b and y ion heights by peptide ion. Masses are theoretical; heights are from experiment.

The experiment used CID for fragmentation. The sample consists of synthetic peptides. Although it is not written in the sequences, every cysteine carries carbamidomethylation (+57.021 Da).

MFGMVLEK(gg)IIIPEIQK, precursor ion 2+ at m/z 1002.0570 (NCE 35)
336.138 20 b3
388.255 70 y3
467.178 10 b4
517.298 20 y4
566.247 20 b5
582.301 30 b9++
598.374 30 y9++
614.351 999 y5
679.331 30 b6
695.385 10 b11++
719.437 10 y11++
727.435 440 y6
768.972 20 y12++
808.373 60 b7
834.492 10 y13++
840.519 200 y7
863.003 40 y14++
929.004 10 b15++
936.537 10 y15++
953.603 140 y8
1050.511 80 b8
1163.595 140 b9
1195.741 100 y9
1276.679 290 b10
1324.783 90 y10
1389.763 679 b11
1437.868 110 y11
1536.936 20 y12
1615.859 20 b13
1728.943 20 b14

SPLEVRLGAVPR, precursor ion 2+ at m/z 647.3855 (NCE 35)
272.172 170 y2
298.176 60 b3
371.240 50 y3
384.746 20 y7++
427.219 100 b4
434.280 999 y8++
442.277 50 y4
462.269 40 b9++
498.801 30 y9++
499.299 300 y5
526.287 40 b5
555.343 60 y10++
560.330 40 b11++
603.870 80 y11++
612.383 380 y6
682.388 120 b6
768.484 30 y7
795.472 30 b7
852.494 40 b8
867.552 40 y8
923.531 120 b9
996.595 20 y9
1022.599 579 b10
1119.652 130 b11

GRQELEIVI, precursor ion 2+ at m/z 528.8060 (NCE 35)
231.170 40 y2
342.188 20 b3
344.254 20 y3
357.182 10 b6++
413.725 90 b7++
463.259 999 b8++
471.231 50 b4
473.297 150 y4
500.295 140 y8++
584.315 80 b5
586.381 20 y5
713.358 20 b6
826.442 130 b7
925.510 120 b8

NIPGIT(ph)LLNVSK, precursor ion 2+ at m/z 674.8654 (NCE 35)
228.134 30 b2
234.145 10 y2
447.256 30 y4
495.293 20 b5
512.776 90 y9++
560.340 30 y5
561.302 999 y10++
617.844 80 y11++
854.438 30 y7
902.475 20 b8
1016.518 10 b9
1115.586 20 b10
1121.597 170 y10

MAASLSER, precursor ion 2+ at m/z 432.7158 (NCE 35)
175.119 220 y1
203.085 310 b2
274.122 200 b3
304.162 70 y2
331.677 30 y6++
361.154 80 b4
391.194 260 y3
474.238 80 b5
504.278 170 y4
561.270 100 b6
591.310 340 y5
662.347 999 y6
733.384 290 y7

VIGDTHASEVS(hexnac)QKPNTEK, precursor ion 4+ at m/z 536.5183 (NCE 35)
213.160 40 b2
486.256 20 b5
586.955 70 y14+++
644.304 999 y16+++
681.841 40 y10++

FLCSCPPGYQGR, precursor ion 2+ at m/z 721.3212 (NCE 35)
232.140 20 y2
261.160 20 b2
360.199 40 y3
421.190 80 b3
467.714 20 y8++
508.222 40 b4
511.230 10 y9++
523.262 20 y4
580.284 30 y5
591.245 230 y10++
647.787 20 y11++
668.253 350 b5
677.337 110 y6
765.306 20 b6
774.389 999 y7
862.359 10 b7
919.380 10 b8
934.420 100 y8
1021.452 150 y9
1082.443 30 b9
1181.483 50 y10
1210.502 20 b10
1267.523 10 b11
1294.567 10 y11

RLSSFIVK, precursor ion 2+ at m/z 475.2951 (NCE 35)
147.113 110 y1
246.181 180 y2
352.708 20 b6++
359.265 20 y3
444.257 20 b4
591.325 350 b5
680.398 20 y6
704.409 999 b6
793.482 40 y7
803.477 859 b7

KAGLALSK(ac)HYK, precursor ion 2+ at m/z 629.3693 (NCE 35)
200.139 30 b2
257.161 40 b3
277.687 10 b6++
310.176 140 y2
352.690 30 y5++
370.245 160 b4
406.255 20 b8++
409.232 20 y6++
441.282 180 b5
444.751 350 y7++
447.235 100 y3
474.785 250 b9++
501.293 190 y8++
529.803 290 y9++
554.366 250 b6
556.317 709 b10++
565.322 999 y10++
617.341 150 y4
641.398 50 b7
704.373 370 y5
811.504 220 b8
817.457 350 y6
888.494 539 y7
948.562 300 b9
1001.578 260 y8
1058.599 260 y9
1111.626 250 b10
1129.636 270 y10

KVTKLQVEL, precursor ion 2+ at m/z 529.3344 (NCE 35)
228.171 126 b2
229.160 137 b4++
261.145 63 y2
285.702 32 b5++
329.218 116 b3
349.732 42 b6++
360.213 63 y3
365.229 116 y6++
399.266 126 b7++
415.753 53 y7++
457.313 210 b4
463.787 999 b8++
465.287 42 y8++
488.271 168 y4
570.397 200 b5
601.356 95 y5
698.456 294 b6
729.451 126 y6
797.524 599 b7
830.498 873 y7
926.567 53 b8
929.567 694 y8